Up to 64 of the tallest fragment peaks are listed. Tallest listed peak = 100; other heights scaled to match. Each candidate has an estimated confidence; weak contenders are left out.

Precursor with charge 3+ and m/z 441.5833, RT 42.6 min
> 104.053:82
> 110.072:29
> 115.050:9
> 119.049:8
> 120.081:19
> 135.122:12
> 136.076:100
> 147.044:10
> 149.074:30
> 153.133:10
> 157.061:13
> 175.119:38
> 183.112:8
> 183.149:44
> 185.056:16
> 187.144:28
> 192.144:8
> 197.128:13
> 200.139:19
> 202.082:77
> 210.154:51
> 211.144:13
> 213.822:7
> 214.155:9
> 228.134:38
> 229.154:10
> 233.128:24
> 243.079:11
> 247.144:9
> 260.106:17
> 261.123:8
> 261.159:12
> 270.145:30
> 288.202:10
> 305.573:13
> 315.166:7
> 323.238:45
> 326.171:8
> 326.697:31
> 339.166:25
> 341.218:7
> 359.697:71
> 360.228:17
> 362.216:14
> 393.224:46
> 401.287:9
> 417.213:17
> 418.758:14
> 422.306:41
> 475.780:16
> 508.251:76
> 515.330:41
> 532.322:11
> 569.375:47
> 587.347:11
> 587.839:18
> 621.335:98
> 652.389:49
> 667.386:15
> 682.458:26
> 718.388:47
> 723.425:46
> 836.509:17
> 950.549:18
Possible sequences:
1. MQLNLAHNILR 99%
Mods: none | Molecular formula: C57H99N19O15S | Share of listed intensity explained: 28% | Source protein: Prolargin (Prelp, Q9JK53) | Neutral mass: 1321.728 Da | Cleavage: one end was not made by the enzyme | Residues whose order the peaks leave open: M1-Q2
Fragment assignments:
immonium M	104.053
immonium H	110.072
y1+	175.119
b2-NH3+	243.079
b2+	260.106
y2+	288.202
y5++	326.697
int(LNL)	341.218
y6++	362.216
y3+	401.287
y7++	418.758
y8++	475.780
y4+	515.330
y9++	532.322
y10-NH3++	587.839
y5+	652.389
y6+	723.425
y7+	836.509
y8+	950.549

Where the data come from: The sample under study is from Mus musculus. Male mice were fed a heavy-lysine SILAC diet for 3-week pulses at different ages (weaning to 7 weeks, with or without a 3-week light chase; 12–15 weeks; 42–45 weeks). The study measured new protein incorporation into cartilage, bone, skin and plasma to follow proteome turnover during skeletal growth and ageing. Sample conditions: treatment: pulsed SILAC heavy lysine diet. The protein sample was treated with trypsin for digestion. Which fragmentation method? HCD.